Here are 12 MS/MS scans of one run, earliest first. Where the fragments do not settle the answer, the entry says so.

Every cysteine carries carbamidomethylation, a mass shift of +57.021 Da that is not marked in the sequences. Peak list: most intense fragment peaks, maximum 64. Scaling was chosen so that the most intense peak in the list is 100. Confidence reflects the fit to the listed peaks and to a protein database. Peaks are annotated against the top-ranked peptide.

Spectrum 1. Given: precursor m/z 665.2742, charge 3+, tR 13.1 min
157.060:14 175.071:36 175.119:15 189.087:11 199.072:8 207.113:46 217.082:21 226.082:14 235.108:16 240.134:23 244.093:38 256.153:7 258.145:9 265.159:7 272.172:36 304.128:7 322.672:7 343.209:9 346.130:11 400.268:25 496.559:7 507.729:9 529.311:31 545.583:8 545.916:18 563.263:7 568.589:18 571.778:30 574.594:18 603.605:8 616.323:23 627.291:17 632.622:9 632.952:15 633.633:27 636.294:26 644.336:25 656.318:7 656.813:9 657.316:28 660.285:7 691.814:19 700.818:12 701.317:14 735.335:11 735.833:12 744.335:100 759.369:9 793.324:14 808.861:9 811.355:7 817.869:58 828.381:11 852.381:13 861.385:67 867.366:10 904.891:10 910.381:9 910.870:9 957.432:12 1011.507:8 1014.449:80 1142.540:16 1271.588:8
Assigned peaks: {"y1 +R": 175.119, "y2 +P": 272.172, "y3 +K": 400.268, "y4 +E": 529.311, "y4 2+": 265.159, "y5 +D": 644.336, "y5 2+": 322.672, "y6 +D": 759.369, "y13 2+": 793.324, "y15 2+ +SF": 910.381, "b2 +SS": 175.071, "y4-H2O 2+": 256.153, "y7-H3PO4": 828.381, "y8-H3PO4": 957.432, "y9-H3PO4": 1014.449, "y9-H3PO4 2+": 507.729, "y10-H3PO4": 1142.540, "y10-H3PO4 2+": 571.778, "y11-H3PO4": 1271.588, "y11-H3PO4 2+": 636.294, "y12-H3PO4 2+": 700.818, "y13-H3PO4 2+": 744.335, "y14-H3PO4 2+": 817.869, "y15-H3PO4 2+": 861.385, "y16-H3PO4 2+": 904.891, "b2-H2O": 157.060, "b3-H2O": 244.093, "prec-H3PO4 3+": 632.622, "SE-CO internal": 189.087, "SE-H2O internal": 199.072, "SF-CO internal": 207.113, "SE internal": 217.082, "SF internal": 235.108, "EK-H2O internal": 240.134, "EK internal": 258.145, "prec-H3PO4 3+ 13C": 632.952, "y12-H3PO4 2+ 13C": 701.317}
Proposed sequence: SSSFSEEKGES[Phospho]DDEKPR
Probability correct: 0.99
Backbone bonds with an ion: 8 of 16
Protein's organism: Mus musculus

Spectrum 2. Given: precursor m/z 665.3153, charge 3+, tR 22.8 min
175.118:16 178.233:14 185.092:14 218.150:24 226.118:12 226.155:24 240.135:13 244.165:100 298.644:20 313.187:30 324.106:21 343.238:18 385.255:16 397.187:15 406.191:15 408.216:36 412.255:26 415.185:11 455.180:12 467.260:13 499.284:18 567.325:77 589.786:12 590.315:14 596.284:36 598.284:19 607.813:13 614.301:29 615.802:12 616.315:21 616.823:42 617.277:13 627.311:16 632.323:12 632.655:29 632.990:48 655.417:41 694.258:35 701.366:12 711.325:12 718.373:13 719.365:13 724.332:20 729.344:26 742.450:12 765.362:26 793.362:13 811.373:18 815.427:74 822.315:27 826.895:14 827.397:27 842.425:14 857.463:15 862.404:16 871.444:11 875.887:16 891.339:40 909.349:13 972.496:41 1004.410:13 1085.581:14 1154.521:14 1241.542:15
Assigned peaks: {"y2 +PK": 244.165, "y3 +V": 343.238, "y6 +PSK": 655.417, "y7 +S": 742.450, "y8 +D": 857.463, "y9 +D": 972.496, "y10 +L": 1085.581, "b2 +RS[Phospho]": 324.106, "b6": 694.258, "b7 +Q": 822.315, "b8 +S": 909.349, "b8 2+": 455.180, "b16 2+": 875.887, "y2-H2O": 226.155, "y16-NH3 2+": 827.397, "b6-H3PO4": 596.284, "b6-H3PO4 2+": 298.644, "b7-H3PO4": 724.332, "b8-H3PO4": 811.373, "b8-H2O": 891.339, "b8-H3PO4 2+": 406.191, "b9-H2O": 1004.410, "b11-H3PO4": 1154.521, "b12-H3PO4": 1241.542, "b16-H3PO4 2+": 826.895, "prec-H3PO4 3+": 632.655, "PS internal": 185.092, "PSK internal": 313.187, "PSKV internal": 412.255, "prec-H3PO4 3+ 13C": 632.990}
Proposed sequence: RS[Phospho]PSADQSLDDSPSKVPK
Probability correct: 0.95
Backbone bonds with an ion: 10 of 17
Protein's organism: Mus musculus

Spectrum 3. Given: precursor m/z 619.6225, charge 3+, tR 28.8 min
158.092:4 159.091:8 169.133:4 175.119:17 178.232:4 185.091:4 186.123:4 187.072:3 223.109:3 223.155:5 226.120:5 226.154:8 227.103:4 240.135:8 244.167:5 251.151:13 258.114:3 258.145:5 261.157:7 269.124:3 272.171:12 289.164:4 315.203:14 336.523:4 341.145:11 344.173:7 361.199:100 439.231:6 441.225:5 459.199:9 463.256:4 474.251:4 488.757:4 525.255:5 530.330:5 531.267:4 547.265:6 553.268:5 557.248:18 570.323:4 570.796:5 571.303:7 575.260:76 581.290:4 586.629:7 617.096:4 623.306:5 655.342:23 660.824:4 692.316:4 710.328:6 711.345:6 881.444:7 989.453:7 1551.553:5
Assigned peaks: {"y3 +PAK": 315.203, "y6 +PQD": 655.342, "y8 +PE": 881.444, "y8 2+": 441.225, "b2 +HL": 251.151, "b4 +ST": 439.231, "y13-H3PO4 2+": 660.824, "y14-H3PO4 2+": 711.345, "a2": 223.155}
Proposed sequence: HLSTPSSVS[Phospho]PEPQDPAK
Probability correct: 0.70
Competing matches: HLSTPSS[Phospho]VSPEPQDPAK, 0.15; anything else, 0.15
Protein's organism: Mus musculus

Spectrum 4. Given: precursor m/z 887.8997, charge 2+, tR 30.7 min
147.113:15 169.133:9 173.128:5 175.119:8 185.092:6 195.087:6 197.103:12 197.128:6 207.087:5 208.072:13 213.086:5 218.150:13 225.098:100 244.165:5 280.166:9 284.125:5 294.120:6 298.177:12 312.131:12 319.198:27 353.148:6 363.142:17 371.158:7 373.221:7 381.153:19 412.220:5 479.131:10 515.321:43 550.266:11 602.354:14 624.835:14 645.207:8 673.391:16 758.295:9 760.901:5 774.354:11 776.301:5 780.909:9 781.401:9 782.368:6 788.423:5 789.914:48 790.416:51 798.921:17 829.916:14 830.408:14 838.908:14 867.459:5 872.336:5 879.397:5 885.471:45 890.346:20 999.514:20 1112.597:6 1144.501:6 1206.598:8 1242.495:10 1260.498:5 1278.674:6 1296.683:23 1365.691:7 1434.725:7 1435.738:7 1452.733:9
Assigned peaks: {"y1 +K": 147.113, "y2 +A": 218.150, "y3 +T": 319.198, "y5 +PV": 515.321, "y6 +S": 602.354, "y7 +A": 673.391, "y8 +D": 788.423, "y9 +P": 885.471, "y10 +N": 999.514, "y11 +L": 1112.597, "y13 +PS": 1296.683, "b2 +SH": 225.098, "b3 +S": 312.131, "b4 +S[Phospho]": 479.131, "b7 +PSL": 776.301, "b8 +N": 890.346, "b12": 1260.498, "y9-H2O": 867.459, "y13-H2O": 1278.674, "y15-H3PO4": 1452.733, "b2-H2O": 207.087, "b3-H2O": 294.120, "b4-H3PO4": 381.153, "b6-H2O": 645.207, "b7-H2O": 758.295, "b8-H2O": 872.336, "b12-H2O": 1242.495, "a2": 197.103, "prec-NH3 2+": 879.397, "PV-CO internal": 169.133, "PS internal": 185.092, "PV internal": 197.128, "PD internal": 213.086, "PSL-H2O internal": 280.166, "PDA internal": 284.125, "PSL internal": 298.177, "PDAS internal": 371.158, "PSLN internal": 412.220}
Proposed sequence: SHSS[Phospho]PSLNPDASPVTAK
Probability correct: 0.90
Backbone bonds with an ion: 13 of 16
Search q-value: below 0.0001
Protein's organism: Mus musculus

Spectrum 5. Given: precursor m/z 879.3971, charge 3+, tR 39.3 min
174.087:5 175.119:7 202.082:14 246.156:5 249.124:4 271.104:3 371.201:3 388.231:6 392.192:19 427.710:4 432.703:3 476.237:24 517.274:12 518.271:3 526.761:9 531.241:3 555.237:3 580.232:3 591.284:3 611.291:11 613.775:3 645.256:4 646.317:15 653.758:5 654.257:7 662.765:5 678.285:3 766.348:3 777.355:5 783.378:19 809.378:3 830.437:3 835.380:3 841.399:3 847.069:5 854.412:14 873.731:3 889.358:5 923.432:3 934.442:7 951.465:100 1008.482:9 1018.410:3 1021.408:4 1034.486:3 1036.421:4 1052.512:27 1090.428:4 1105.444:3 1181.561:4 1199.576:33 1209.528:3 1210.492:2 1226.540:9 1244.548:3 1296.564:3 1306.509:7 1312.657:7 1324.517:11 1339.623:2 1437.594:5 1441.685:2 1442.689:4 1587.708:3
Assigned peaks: {"y1 +R": 175.119, "y3 +NV": 388.231, "y4 +E": 517.274, "y5 +E": 646.317, "y6 +H": 783.378, "y6 2+": 392.192, "y7 +A": 854.412, "y7 2+": 427.710, "y8 +P": 951.465, "y8 2+": 476.237, "y9 +T": 1052.512, "y9 2+": 526.761, "y10 +F": 1199.576, "y11 +I": 1312.657, "b2 +NS": 202.082, "b9": 1021.408, "b12 +SSE": 1324.517, "b12 2+": 662.765, "b13 +I": 1437.594, "y3-NH3": 371.201, "y6-NH3": 766.348, "y8-NH3": 934.442, "y10-H2O": 1181.561, "y10-H2O 2+": 591.284, "y21-NH3 2+": 1209.528, "b3-H3PO4": 271.104, "b6-H3PO4": 611.291, "b8-H2O": 889.358, "b9-H3PO4": 923.432, "b10-H2O": 1090.428, "b12-H3PO4": 1226.540, "b12-H2O": 1306.509, "b12-H3PO4 2+": 613.775, "b12-H2O 2+": 653.758, "b12-NH3 2+": 654.257, "b13-H3PO4": 1339.623, "a2": 174.087, "prec-NH3 3+": 873.731, "FT internal": 249.124, "PAHEEN internal": 678.285}
Proposed sequence: NSS[Phospho]PRSPTNSSEIFTPAHEENVR
Probability correct: 0.50
Competing matches: NSSPRS[Phospho]PTNSSEIFTPAHEENVR, 0.45
Protein's organism: Mus musculus

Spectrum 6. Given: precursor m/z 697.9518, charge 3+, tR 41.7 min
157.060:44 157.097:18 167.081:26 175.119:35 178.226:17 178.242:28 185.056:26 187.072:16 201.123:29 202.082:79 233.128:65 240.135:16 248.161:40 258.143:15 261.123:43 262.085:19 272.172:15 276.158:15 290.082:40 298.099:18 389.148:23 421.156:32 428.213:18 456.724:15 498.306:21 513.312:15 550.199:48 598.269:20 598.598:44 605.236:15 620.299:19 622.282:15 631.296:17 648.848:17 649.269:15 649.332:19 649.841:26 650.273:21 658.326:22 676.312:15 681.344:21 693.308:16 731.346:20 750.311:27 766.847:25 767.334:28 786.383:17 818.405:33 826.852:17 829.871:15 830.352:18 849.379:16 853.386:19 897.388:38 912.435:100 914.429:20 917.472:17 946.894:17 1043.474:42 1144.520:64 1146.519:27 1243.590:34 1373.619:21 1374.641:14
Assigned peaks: {"y2 +TK": 248.161, "y4 +HI": 498.306, "y5 +C": 658.326, "y6 +Q": 786.383, "b2 +SN": 202.082, "y7-H3PO4 2+": 428.213, "y8-H3PO4": 912.435, "y8-H3PO4 2+": 456.724, "y9-H3PO4": 1043.474, "y10-H3PO4": 1144.520, "y11-H3PO4": 1243.590, "y13-H3PO4 2+": 766.847, "b2-NH3": 185.056, "CEV internal": 389.148, "PYC internal": 421.156, "PYCE internal": 550.199, "PYCEV internal": 649.269, "PYCEVT internal": 750.311}
Proposed sequence: SNPYCEVTMGS[Phospho]QCHITK
Probability correct: 0.98
Backbone bonds with an ion: 5 of 16
Protein's organism: Mus musculus

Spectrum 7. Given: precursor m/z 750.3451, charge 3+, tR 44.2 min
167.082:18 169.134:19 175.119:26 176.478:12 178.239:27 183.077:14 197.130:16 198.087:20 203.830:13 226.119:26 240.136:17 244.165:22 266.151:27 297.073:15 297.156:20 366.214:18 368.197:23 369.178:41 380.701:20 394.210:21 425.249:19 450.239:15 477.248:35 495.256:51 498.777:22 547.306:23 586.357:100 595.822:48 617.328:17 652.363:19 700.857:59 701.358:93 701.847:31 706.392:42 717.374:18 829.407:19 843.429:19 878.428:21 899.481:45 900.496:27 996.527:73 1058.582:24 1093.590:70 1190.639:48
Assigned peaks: {"y5": 586.357, "y8 +PTD": 899.481, "y8 2+": 450.239, "y9 +P": 996.527, "y9 2+": 498.777, "y10 +P": 1093.590, "y10 2+": 547.306, "y11 +P": 1190.639, "y11 2+": 595.822, "b3-H3PO4": 198.087, "b5-H3PO4": 394.210, "b6-H3PO4": 495.256}
Proposed sequence: GAS[Phospho]PVTPS[Phospho]TTPPPPTDPQLTK
Probability correct: 0.30
Competing matches: GAS[Phospho]PVTPSTT[Phospho]PPPPTDPQLTK, 0.30; GAS[Phospho]PVTPST[Phospho]TPPPPTDPQLTK, 0.10; GASPVT[Phospho]PSTT[Phospho]PPPPTDPQLTK, 0.05; anything else, 0.25

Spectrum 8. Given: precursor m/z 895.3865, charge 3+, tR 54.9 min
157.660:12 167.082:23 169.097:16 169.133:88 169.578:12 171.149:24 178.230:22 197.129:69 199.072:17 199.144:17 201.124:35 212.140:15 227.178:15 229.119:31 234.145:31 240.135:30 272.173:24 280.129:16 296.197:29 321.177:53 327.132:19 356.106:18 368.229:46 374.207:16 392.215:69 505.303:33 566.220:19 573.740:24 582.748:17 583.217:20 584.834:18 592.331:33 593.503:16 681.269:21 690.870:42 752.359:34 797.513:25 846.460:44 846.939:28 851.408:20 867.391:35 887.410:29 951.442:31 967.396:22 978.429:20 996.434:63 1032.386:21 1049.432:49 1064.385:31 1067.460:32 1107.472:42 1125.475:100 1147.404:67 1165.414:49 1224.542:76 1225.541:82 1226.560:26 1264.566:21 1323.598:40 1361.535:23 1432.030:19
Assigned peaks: {"y2 +SK": 234.145, "y3 +S": 321.177, "y4 +A": 392.215, "y5 +L": 505.303, "y6 +S": 592.331, "y7 +C": 752.359, "y8 +D": 867.391, "y9 +E": 996.434, "y10 +E": 1125.475, "y11 +V": 1224.542, "y12 +V": 1323.598, "b9": 1064.385, "b10 +T": 1165.414, "b10 2+": 583.217, "b12 +PV": 1361.535, "b12 2+": 681.269, "y4-H2O": 374.207, "y9-H2O": 978.429, "y10-H2O": 1107.472, "b2-NH3": 169.097, "b4-H3PO4": 368.229, "b10-H3PO4": 1067.460, "b10-H2O": 1147.404, "b11-H3PO4 2+": 582.748, "PV-CO internal": 169.133, "VV-CO internal": 171.149, "PV internal": 197.129, "VV internal": 199.144, "SL internal": 201.124, "VE internal": 229.119, "PVV internal": 296.197, "y11 13C": 1225.541}
Proposed sequence: KGS[Phospho]IS[Phospho]STQDTPVVVEEDCSLASSK
Probability correct: 0.30
Competing matches: KGS[Phospho]ISS[Phospho]TQDTPVVVEEDCSLASSK, 0.25; KGS[Phospho]ISST[Phospho]QDTPVVVEEDCSLASSK, 0.15; KGSIS[Phospho]S[Phospho]TQDTPVVVEEDCSLASSK, 0.10; anything else, 0.20
Protein's organism: Mus musculus

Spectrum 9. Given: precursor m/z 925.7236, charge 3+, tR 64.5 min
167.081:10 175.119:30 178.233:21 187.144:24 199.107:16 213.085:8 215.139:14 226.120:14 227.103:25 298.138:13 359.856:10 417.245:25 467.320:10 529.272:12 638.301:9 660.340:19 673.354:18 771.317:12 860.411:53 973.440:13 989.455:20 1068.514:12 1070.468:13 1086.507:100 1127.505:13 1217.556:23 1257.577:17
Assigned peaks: {"y1 +R": 175.119, "y3 +LE": 417.245, "y7": 860.411, "y8 +E": 989.455, "y9 +P": 1086.507, "y10 +M": 1217.556, "PE-CO internal": 199.107, "PE internal": 227.103, "PEA internal": 298.138}
Proposed sequence: QSMSS[Phospho]QSLDKAAEDMPEAEQDLER
Probability correct: 0.25
Competing matches: QSMS[Phospho]SQSLDKAAEDMPEAEQDLER, 0.20; QSMSSQS[Phospho]LDKAAEDMPEAEQDLER, 0.20; QS[Phospho]MSSQSLDKAAEDMPEAEQDLER, 0.20
Protein's organism: Mus musculus

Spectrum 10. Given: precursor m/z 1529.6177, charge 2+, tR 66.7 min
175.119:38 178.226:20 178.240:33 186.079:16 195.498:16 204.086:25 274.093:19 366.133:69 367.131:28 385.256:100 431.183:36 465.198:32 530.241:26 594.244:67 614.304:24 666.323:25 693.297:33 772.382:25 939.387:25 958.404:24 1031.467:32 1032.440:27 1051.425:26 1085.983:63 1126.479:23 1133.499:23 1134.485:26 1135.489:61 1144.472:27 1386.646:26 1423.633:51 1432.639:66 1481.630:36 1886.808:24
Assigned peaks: {"y1 +R": 175.119, "y3 +PL": 385.256, "b3 +YSD": 366.133, "b4 +V": 465.198, "b5 +E": 594.244, "b20 2+": 1051.425, "y5-H3PO4": 614.304, "y7-H3PO4": 772.382, "y8-H2O": 939.387, "y10-H3PO4": 1031.467, "y22-H3PO4 2+": 1134.485}
Proposed sequence: YSDVEVPASVTGHSFAS[Phospho]DGDSGTCS[Phospho]PLR
Probability correct: 0.25
Competing matches: YSDVEVPASVTGHS[Phospho]FASDGDSGTCS[Phospho]PLR, 0.25; YSDVEVPASVTGHSFASDGDS[Phospho]GTCS[Phospho]PLR, 0.25; anything else, 0.25

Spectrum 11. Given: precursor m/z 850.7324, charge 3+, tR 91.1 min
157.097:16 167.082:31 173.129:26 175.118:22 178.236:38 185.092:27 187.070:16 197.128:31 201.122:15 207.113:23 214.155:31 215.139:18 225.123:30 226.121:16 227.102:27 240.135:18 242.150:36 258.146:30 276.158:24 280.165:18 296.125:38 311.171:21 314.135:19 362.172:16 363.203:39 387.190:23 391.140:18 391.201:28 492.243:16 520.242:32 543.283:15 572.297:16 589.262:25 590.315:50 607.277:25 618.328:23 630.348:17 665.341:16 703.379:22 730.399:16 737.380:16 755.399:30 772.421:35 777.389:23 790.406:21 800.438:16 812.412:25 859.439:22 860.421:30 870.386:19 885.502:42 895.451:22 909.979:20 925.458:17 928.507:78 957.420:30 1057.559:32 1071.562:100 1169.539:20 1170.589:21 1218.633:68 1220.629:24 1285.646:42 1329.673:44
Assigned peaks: {"y2 +EK": 276.158, "y5 +GKE": 590.315, "y7 +S[Phospho]L": 870.386, "y8 2+ +L": 492.243, "y10 +GE": 1169.539, "b2 +QL": 242.150, "y2-H2O": 258.146, "y3-H2O": 387.190, "y5-H2O": 572.297, "y7-H3PO4": 772.421, "y8-H3PO4": 885.502, "y10-H3PO4": 1071.562, "y11-H3PO4": 1218.633, "y13-H3PO4 2+": 730.399, "b2-NH3": 225.123, "b3-H3PO4": 311.171, "b3-H2O": 391.140, "b7-H3PO4": 737.380, "b9-H3PO4": 895.451, "a2": 214.155, "PES-H2O internal": 296.125, "PES internal": 314.135}
Proposed sequence: QLS[Phospho]PESLGTLQFGELS[Phospho]LGKEEK
Probability correct: 0.75
Competing matches: QLSPES[Phospho]LGTLQFGELS[Phospho]LGKEEK, 0.10; anything else, 0.15
Protein's organism: Mus musculus

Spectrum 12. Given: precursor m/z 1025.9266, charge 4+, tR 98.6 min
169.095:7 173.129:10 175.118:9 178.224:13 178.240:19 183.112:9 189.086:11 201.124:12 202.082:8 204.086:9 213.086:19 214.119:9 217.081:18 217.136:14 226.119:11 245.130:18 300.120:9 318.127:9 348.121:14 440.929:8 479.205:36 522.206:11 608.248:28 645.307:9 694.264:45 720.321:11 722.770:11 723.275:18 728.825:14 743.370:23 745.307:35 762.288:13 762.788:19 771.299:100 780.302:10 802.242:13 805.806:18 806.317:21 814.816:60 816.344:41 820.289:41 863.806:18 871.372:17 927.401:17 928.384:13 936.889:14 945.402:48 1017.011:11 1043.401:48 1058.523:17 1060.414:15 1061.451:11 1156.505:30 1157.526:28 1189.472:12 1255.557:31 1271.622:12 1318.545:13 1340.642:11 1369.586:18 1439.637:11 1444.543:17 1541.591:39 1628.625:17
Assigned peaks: {"y1 +R": 175.118, "y4 +GCS": 479.205, "y5 +E": 608.248, "y6 +H": 745.307, "y7 +A": 816.344, "y8 +E": 945.402, "y9 +D": 1060.414, "y10 +E": 1189.472, "y14 2+": 820.289, "y15 2+ +S": 863.806, "b8": 928.384, "b9 +D": 1043.401, "b9 2+": 522.206, "b10 +L": 1156.505, "b11 +V": 1255.557, "b12 +N": 1369.586, "b13 2+ +S": 728.825, "y12-H3PO4 2+": 694.264, "y13-H3PO4": 1444.543, "y13-H3PO4 2+": 722.770, "y14-H3PO4": 1541.591, "y14-H3PO4 2+": 771.299, "y15-H3PO4": 1628.625, "y15-H3PO4 2+": 814.816, "y16-H3PO4 2+": 871.372, "y17-H3PO4 2+": 936.889, "b2-H2O": 213.086, "b7-H3PO4": 743.370, "b10-H3PO4": 1058.523, "b12-H3PO4": 1271.622, "b19-H3PO4 2+": 1017.011, "SL-CO internal": 173.129, "SL-H2O internal": 183.112, "TS internal": 189.086, "SL internal": 201.124, "NS internal": 202.082, "VN internal": 214.119, "SE internal": 217.081, "SEM internal": 348.121, "y13-H3PO4 2+ 13C": 723.275}
Proposed sequence: TETRSS[Phospho]VSDLVNSLTSEMLMLSPGS[Phospho]EEDEAHEGCSR
Probability correct: 0.35
Competing matches: TETRS[Phospho]SVSDLVNSLTSEMLMLSPGS[Phospho]EEDEAHEGCSR, 0.30; T[Phospho]ETRSSVSDLVNSLTSEMLMLSPGS[Phospho]EEDEAHEGCSR, 0.15; TET[Phospho]RSSVSDLVNSLTSEMLMLSPGS[Phospho]EEDEAHEGCSR, 0.15
Protein's organism: Mus musculus

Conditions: Taxon: Mus musculus. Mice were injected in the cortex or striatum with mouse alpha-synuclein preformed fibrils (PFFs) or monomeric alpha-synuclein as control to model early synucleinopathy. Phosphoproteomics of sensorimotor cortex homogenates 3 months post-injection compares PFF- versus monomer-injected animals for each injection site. Experimental condition: strain: C57; material: sensorimotor cortex homogenate; treatment: monomeric alpha-synuclein (control); time: 3 months post-injection; extract: phosphopeptide enrichment (PolyMAC). Proteins were subjected to digestion with trypsin. Instrument: Orbitrap Fusion Lumos; fragmentation: HCD.